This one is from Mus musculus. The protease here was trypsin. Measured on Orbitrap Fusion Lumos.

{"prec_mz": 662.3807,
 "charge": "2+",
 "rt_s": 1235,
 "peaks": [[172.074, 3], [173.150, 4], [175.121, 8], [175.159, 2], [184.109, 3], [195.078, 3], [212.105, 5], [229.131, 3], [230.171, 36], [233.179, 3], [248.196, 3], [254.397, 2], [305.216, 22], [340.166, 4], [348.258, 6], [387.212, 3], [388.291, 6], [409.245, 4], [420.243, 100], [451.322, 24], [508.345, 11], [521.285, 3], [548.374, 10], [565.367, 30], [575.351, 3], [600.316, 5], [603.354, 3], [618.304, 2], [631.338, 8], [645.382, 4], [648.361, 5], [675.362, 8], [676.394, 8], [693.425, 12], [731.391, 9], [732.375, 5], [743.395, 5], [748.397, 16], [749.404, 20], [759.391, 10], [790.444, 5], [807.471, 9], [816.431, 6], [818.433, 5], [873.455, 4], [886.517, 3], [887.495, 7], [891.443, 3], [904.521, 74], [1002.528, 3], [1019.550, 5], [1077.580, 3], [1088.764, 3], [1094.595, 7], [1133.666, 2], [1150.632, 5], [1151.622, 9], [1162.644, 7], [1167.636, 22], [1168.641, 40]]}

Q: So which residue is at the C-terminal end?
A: Lysine (K).

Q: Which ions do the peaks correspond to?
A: 451.322 (y1 +K[TMTpro]); 508.345 (y2 +G); 565.367 (y3 +G); 693.425 (y4 +Q); 807.471 (y5 +N); 904.521 (y6 +P); 420.243 (b1 +[TMTpro]-D); 631.338 (b3 +PN); 759.391 (b4 +Q); 816.431 (b5 +G); 676.394 (y4-NH3); 790.444 (y5-NH3); 887.495 (y6-NH3); 184.109 (int. PN-CO); 212.105 (int. PN); 340.166 (int. PNQ); 305.216 (whole tag)

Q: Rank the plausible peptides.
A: [TMTpro]-DPNQGGK[TMTpro], 99%